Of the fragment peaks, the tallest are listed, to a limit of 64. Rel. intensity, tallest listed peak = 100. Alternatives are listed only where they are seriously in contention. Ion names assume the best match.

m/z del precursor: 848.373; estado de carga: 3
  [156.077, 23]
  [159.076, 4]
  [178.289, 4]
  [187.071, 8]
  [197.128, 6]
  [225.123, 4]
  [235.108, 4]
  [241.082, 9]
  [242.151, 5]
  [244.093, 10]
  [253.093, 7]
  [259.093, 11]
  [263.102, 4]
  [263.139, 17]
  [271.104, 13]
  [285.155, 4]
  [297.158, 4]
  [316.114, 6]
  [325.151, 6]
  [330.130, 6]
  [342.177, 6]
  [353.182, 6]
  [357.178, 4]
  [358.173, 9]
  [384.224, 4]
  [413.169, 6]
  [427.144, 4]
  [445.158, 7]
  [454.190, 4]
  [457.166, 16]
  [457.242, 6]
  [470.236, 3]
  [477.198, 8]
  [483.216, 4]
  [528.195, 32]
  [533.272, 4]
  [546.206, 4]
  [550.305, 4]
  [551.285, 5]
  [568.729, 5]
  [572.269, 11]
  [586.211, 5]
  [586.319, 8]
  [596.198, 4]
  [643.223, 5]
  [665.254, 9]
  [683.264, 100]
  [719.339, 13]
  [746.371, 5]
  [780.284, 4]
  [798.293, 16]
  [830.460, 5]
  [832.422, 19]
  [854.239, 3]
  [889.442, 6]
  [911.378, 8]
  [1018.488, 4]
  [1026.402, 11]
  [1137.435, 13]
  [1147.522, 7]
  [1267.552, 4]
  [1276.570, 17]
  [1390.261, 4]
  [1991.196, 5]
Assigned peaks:
156.077	y1
271.104	y2
457.166	y4
586.211	y5
683.264	y6
798.293	y7
911.378	y8
1026.402	y9
1267.552	y11
358.173	b3
457.242	b4
572.269	b5
719.339	b6
832.422	b7
889.442	b8
1018.488	b9
1147.522	b10
1276.570	b11
253.093	y2-H2O
665.254	y6-H2O
780.284	y7-H2O
1137.435	y10-NH3
568.729	y10-H2O 2+
159.076	int GE-CO
187.071	int GE
235.108	int DF-CO
241.082	int EE-H2O
242.151	int IQ
244.093	int QD
259.093	int EE
263.102	int DF
316.114	int GEE
330.130	int DVD
357.178	int IQD
413.169	int PEDA
445.158	int GEEE
477.198	int DVDF
528.195	int PEDAD
Proposed peptide: NKDVDFIGEEEIQDLDPEDADH
Certainty: 99%
PTMs: none
Formula: C107H159N27O45
Theoretical neutral mass: 2542.0983 Da
Explained intensity: 77%
Cleavages seen: 17 of 21
Observed mass: 2542.097 Da
Residues the ladder does not order: N1-D3, I12-Q13, D19-A20

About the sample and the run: Sampled organism(s): Caenorhabditis elegans. Experimental condition: strain: syp-4::ha(ie29); gfp::cosa-1(meIs8); genotype: HA-tagged SYP-4, GFP-tagged COSA-1; material: meiotic nuclei from germline; time: young adult (48 hours after L1); medium: peptone-enriched nematode growth medium with E. coli OP50; treatment: bait: anti-HA antibody (SYP-4::HA); extract: anti-HA immunoprecipitation, in-gel digestion. Enzymatic digestion was performed using chymotrypsin.